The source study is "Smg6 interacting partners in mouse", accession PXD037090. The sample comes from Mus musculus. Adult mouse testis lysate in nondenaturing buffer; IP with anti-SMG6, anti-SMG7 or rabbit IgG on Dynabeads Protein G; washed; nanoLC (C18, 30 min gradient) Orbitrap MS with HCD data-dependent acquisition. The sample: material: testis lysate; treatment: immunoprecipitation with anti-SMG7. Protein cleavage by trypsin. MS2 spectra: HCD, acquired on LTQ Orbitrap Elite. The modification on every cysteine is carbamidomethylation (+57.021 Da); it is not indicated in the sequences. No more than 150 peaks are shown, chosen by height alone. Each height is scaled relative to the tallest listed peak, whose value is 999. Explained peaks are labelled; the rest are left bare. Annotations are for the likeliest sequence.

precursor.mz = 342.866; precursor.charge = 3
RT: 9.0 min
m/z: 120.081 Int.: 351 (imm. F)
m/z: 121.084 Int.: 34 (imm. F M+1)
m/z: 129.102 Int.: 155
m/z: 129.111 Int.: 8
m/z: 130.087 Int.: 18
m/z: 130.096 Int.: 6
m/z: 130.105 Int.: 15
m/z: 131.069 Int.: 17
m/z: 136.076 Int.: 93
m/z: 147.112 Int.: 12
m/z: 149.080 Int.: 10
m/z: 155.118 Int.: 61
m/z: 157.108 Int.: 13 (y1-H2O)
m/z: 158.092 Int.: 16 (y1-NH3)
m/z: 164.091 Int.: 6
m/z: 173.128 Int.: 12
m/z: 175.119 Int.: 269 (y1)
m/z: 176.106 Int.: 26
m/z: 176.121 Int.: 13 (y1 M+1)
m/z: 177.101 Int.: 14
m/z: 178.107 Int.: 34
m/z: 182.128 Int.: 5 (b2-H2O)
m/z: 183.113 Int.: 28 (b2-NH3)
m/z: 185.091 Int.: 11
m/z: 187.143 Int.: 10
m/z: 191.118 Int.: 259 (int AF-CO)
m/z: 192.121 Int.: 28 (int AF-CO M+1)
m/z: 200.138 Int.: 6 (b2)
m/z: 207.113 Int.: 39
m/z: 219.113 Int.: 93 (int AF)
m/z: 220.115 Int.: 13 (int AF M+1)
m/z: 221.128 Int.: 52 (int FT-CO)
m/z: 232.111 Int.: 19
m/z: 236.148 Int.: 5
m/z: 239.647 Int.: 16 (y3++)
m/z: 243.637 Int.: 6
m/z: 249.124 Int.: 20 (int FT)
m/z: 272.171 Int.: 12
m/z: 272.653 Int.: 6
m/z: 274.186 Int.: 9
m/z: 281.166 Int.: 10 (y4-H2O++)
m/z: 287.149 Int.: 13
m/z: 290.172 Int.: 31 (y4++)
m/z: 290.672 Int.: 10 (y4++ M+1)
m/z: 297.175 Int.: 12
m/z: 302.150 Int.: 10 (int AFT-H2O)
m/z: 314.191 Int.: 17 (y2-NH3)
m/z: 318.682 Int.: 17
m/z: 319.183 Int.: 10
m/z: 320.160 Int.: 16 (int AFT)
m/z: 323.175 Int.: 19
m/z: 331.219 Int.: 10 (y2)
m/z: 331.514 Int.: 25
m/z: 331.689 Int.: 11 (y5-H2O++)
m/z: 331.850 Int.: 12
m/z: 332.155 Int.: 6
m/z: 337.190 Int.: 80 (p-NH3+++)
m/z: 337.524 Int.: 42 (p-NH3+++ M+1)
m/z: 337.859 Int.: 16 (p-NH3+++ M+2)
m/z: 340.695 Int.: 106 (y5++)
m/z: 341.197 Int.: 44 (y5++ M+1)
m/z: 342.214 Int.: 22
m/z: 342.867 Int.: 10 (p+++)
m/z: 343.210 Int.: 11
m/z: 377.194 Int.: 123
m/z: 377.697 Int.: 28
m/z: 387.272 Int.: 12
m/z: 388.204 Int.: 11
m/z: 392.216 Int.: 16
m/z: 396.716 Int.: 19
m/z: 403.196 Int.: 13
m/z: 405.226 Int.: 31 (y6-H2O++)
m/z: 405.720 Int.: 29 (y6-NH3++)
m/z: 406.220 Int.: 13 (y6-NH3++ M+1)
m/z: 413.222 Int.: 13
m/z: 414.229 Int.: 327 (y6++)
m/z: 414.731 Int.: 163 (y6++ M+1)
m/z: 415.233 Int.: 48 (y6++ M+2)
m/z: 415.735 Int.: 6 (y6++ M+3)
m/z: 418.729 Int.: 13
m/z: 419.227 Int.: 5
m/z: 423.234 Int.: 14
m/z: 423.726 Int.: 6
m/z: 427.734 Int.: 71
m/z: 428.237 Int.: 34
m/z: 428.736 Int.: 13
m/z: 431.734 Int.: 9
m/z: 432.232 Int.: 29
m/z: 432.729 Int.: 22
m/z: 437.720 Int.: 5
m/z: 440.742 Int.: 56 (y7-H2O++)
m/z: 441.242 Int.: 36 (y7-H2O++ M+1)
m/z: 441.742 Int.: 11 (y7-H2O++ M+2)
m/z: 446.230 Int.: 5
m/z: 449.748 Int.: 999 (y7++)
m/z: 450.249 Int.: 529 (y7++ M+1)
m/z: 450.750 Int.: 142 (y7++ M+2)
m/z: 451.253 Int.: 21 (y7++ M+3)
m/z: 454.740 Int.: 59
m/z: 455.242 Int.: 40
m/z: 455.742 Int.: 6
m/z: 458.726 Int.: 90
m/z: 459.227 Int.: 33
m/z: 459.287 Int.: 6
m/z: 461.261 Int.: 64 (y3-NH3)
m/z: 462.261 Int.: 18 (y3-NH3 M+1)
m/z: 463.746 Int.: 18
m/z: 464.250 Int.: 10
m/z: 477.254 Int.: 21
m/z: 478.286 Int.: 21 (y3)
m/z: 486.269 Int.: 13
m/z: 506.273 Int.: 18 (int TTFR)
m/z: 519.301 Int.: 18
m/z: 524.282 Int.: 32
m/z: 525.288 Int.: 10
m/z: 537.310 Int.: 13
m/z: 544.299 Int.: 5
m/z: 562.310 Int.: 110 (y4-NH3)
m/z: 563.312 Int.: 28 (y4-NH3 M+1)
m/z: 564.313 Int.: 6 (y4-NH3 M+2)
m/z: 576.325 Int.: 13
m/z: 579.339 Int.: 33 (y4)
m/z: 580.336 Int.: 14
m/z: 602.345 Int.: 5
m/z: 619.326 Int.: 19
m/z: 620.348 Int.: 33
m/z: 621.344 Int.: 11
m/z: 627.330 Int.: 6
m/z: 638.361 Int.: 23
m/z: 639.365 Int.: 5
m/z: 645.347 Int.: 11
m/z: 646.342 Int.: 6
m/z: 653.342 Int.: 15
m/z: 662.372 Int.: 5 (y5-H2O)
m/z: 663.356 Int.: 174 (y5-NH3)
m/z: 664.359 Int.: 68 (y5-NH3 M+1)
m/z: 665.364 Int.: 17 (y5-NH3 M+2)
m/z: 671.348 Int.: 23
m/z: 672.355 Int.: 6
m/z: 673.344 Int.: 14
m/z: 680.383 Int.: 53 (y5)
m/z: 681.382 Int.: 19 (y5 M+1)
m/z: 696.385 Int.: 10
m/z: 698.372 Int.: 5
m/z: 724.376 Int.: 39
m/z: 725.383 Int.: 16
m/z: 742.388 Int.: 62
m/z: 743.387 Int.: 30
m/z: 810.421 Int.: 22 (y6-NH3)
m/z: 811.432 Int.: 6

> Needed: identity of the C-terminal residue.
R (arginine).

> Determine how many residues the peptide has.
8 residues in total.

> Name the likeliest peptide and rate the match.
* KAFTTFRR (0.99)

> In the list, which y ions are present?
y1, y2, y3, y4, y5, y6 and y7.

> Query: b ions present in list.
b2.

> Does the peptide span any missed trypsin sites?
2, C-terminal to K1 and R7.

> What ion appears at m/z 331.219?
m/z 331.219 is y2: the last 2 residues (RR), charge 1+.